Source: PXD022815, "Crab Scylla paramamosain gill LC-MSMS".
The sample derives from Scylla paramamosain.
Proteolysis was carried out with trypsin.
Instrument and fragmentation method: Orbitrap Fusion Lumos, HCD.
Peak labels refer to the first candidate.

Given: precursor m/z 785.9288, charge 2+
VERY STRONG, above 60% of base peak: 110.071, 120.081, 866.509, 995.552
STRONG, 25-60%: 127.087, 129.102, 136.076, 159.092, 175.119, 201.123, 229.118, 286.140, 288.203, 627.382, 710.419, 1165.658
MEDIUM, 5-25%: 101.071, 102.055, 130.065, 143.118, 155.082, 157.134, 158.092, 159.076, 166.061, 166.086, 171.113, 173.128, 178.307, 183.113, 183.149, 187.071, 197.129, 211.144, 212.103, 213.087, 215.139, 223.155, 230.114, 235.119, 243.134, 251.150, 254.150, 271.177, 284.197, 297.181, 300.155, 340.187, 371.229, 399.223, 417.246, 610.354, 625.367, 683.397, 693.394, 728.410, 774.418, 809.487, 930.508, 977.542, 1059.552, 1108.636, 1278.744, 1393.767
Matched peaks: y8-CH4SO = 866.509 | y9-CH4SO = 995.552 | y5 = 627.382 | y11-CH4SO = 1165.658 | b2 = 229.118 | y1 = 175.119 | y2 = 288.203 | DLG internal = 286.140 | y6-CH4SO = 710.419 | a2 = 201.123 | y10-CH4SO = 1108.636 | PLE internal = 340.187 | y8 = 930.508 | b4 = 399.223 | y7-CH4SO = 809.487 | y5-NH3 = 610.354 | y6 = 774.418 | immonium E = 102.055 | y9 = 1059.552 | GLE internal = 300.155 | y1-NH3 = 158.092 | y2-NH3 = 271.177 | y3 = 417.246 | y12-CH4SO = 1278.744 | LGL internal = 284.197 | a4 = 371.229 | y13-CH4SO = 1393.767
ID: IDLGLEGVM[+15.9949]PLEIR
P(correct): 0.98
Modifications: oxidation on M9 | Elemental formula: C69H119N17O22S | Calculated monoisotopic mass: 1569.8436 Da | Explained intensity: 53% | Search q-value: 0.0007 | Protein match: Methanethiol oxidase (O3P69_017944, A0AAW0TJJ4) | Organism: Scylla paramamosain | Neutral mass: 1569.843 Da | Order not shown by the fragments: I1-D2, L3-G4, G7-V8, P10-L11